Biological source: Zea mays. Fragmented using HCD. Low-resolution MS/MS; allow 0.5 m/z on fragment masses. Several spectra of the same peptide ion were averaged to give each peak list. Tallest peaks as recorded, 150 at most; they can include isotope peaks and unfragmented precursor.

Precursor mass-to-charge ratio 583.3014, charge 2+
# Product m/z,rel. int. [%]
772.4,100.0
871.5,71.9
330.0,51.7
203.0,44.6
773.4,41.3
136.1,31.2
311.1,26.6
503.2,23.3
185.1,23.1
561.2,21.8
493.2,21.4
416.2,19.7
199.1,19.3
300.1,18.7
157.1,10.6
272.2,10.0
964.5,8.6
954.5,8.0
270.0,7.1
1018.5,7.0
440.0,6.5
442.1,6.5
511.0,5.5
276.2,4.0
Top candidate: M[+15.9949]M[+15.9949]VVLGELGGK
How sure: 0.99
Theoretical neutral mass: 1164.5883 Da
Backbone bonds with an ion: 5 of 10
Interpreted peaks: 493.2 b4, 503.2 y5, 772.4 y8, 773.4 y8 isotope, 871.5 y9, 1018.5 y10